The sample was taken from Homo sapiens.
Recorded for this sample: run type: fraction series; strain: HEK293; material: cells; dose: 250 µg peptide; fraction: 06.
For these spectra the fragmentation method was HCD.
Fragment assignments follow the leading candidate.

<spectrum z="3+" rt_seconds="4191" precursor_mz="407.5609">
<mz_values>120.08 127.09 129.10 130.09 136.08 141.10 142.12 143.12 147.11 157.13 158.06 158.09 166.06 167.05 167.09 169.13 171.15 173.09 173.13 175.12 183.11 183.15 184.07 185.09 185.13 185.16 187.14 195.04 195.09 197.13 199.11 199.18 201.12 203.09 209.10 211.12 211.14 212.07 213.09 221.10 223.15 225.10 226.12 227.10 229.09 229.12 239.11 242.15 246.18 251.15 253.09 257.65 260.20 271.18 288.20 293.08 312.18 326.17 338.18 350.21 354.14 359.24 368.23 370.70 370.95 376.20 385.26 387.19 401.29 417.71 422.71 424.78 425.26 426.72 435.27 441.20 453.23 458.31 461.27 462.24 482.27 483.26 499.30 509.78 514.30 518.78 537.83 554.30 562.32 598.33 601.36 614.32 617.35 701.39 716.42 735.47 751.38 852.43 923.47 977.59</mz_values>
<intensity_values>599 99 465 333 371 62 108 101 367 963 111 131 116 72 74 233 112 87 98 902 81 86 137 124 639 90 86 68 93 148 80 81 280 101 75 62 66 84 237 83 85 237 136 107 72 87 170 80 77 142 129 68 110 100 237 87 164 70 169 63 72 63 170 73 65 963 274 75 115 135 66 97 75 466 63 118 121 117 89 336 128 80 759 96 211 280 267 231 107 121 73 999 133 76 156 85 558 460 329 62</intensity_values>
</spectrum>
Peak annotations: y_1 +R at 175.12, y_2 +L at 288.20, y_3 +P at 385.26, y_4 +N at 499.30, y_5 +D at 614.32, y_6 +H at 751.38, y_6^2+ at 376.20, y_7 +T at 852.43, y_7^2+ at 426.72, y_8 +A at 923.47, y_8^2+ at 462.24, y_9^2+ +L at 518.78, y_10^2+ +A at 554.30, b_2 +LA at 185.13, y_1-17 at 158.09, y_2-17 at 271.18, y_3-17 at 368.23, y_4-17 at 482.27, y_7-18^2+ at 417.71, y_8-18^2+ at 453.23, y_9-18^2+ at 509.78, a_2 at 157.13, internal-AT at 173.09, internal-PL-28 at 183.15, internal-TH-28 at 211.12, internal-PL at 211.14, internal-TH-18 at 221.10, internal-HD-28 at 225.10, internal-TH at 239.11, internal-HD at 253.09, internal-THD at 354.14
Suggested sequence: LALATHDNPLR
How sure: 99%
Mods: none
Chemical formula: C53H89N17O16
Mass error: -5.3 ppm
Explained intensity: 53%
Bonds covered: 10 of 10
Protein's organism: Homo sapiens
Neutral mass: 1219.661 Da